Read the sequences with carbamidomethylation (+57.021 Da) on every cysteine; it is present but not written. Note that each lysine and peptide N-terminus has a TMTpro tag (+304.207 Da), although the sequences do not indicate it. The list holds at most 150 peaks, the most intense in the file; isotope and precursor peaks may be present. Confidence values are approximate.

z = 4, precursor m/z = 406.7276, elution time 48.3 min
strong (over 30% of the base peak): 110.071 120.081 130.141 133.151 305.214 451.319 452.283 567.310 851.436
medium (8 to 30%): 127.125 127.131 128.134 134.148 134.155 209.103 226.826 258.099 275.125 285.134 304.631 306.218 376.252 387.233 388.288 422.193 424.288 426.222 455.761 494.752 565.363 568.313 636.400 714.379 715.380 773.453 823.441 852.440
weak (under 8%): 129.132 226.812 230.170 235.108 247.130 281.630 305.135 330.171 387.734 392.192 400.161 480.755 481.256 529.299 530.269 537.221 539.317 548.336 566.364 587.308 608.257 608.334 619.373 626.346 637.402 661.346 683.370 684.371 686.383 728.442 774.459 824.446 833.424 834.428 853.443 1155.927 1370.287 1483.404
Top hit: FDFHHANK
Probability: 99%
Modified residues: only the fixed ones | Chemical formula: C63[13C]14H112N16[15N]4O18 | Precursor mass error: -0.1 ppm | Explained intensity: 88% | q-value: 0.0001 | Precursor neutral mass: 1622.881 Da | Residues the ladder does not order: none
Ions assigned: 451.319 y1, 565.363 y2, 636.400 y3, 773.453 y4, 387.233 y4++, 455.761 y5++, 529.299 y6++, 452.283 b1, 567.310 b2, 714.379 b3, 851.436 b4, 426.222 b4++, 494.752 b5++, 330.171 b5+++, 530.269 b6++, 548.336 y2-NH3, 619.373 y3-NH3, 833.424 b4-H2O, 424.288 a1, 539.317 a2, 686.383 a3, 823.441 a4, 209.103 internal HA, 247.130 internal HH-CO, 275.125 internal HH, 285.134 internal FH, 400.161 internal DFH, 422.193 internal FHH, 537.221 internal DFHH, 110.071 H immonium, 120.081 F immonium, 305.214 intact tag, 127.125 reporter ion, 127.131 reporter ion, 128.134 reporter ion, 129.132 reporter ion, 130.141 reporter ion, 133.151 reporter ion, 134.148 reporter ion, 134.155 reporter ion, 306.218 intact tag iso1, 387.734 y4++ iso1, 566.364 y2 iso1, 568.313 b2 iso1, 637.402 y3 iso1, 715.380 b3 iso1, 774.459 y4 iso1, 824.446 a4 iso1, 834.428 b4-H2O iso1, 852.440 b4 iso1, 853.443 b4 iso2

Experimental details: The proteins underwent trypsin digestion. For these measurements the instrument was Orbitrap Fusion Lumos.